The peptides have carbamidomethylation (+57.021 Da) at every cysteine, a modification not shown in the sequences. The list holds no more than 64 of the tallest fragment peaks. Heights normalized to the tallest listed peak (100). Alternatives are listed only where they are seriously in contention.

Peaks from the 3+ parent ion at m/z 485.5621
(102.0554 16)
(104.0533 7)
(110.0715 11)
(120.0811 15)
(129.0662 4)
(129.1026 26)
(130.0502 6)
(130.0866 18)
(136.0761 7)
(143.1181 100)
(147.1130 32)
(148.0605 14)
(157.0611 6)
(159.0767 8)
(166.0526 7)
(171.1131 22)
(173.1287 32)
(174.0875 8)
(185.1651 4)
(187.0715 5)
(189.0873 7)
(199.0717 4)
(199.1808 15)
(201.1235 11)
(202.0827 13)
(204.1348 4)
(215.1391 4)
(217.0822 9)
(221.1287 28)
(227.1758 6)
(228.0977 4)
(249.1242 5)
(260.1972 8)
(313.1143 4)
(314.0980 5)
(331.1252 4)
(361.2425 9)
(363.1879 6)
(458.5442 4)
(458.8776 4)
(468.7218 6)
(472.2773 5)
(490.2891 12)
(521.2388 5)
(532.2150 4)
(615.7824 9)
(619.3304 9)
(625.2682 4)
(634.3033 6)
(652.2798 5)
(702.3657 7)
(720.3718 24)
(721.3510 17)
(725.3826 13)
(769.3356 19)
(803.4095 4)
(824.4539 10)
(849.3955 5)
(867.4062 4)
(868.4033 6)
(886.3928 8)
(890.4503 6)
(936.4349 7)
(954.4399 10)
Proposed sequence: GLNSESM(+15.99)TEETLK
Match probability: 99%
Error: +2.6 ppm
Cleavages seen: 9 of 12
Protein: Carbamoyl-phosphate synthase [ammonia], mitochondrial (CPS1, P31327)
Species: Homo sapiens
Observed mass: 1453.664 Da
Order not fixed by the main ion series: G1-L2, N3-E5
Peaks accounted for:
(102.0554 16) E immonium
(104.0533 7) M immonium
(110.0715 11) none
(120.0811 15) none
(129.0662 4) none
(129.1026 26) y1-H2O
(130.0502 6) none
(130.0866 18) y1-NH3
(136.0761 7) none
(143.1181 100) a2
(147.1130 32) y1
(148.0605 14) none
(157.0611 6) none
(159.0767 8) none
(166.0526 7) none
(171.1131 22) b2
(173.1287 32) none
(174.0875 8) int. NS-CO
(185.1651 4) none
(187.0715 5) none
(189.0873 7) int. SE-CO
(199.0717 4) int. SE-H2O
(199.1808 15) none
(201.1235 11) none
(202.0827 13) int. NS
(204.1348 4) none
(215.1391 4) int. TL
(217.0822 9) int. SE
(221.1287 28) none
(227.1758 6) none
(228.0977 4) none
(249.1242 5) none
(260.1972 8) y2
(313.1143 4) int. NSE-H2O
(314.0980 5) none
(331.1252 4) int. NSE
(361.2425 9) y3
(363.1879 6) none
(458.5442 4) none
(458.8776 4) none
(468.7218 6) y8-H2O++
(472.2773 5) y4-H2O
(490.2891 12) y4
(521.2388 5) none
(532.2150 4) none
(615.7824 9) none
(619.3304 9) y5
(625.2682 4) none
(634.3033 6) none
(652.2798 5) none
(702.3657 7) y6-H2O
(720.3718 24) y6
(721.3510 17) none
(725.3826 13) none
(769.3356 19) none
(803.4095 4) none
(824.4539 10) none
(849.3955 5) y7-H2O
(867.4062 4) y7
(868.4033 6) none
(886.3928 8) none
(890.4503 6) y8-CH4SO
(936.4349 7) y8-H2O
(954.4399 10) y8

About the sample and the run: Sample from Homo sapiens. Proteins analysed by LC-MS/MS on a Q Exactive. Conditions of this sample: method: Q Exactive, LC-MS/MS. Digested with trypsin. Fragmentation mode: HCD.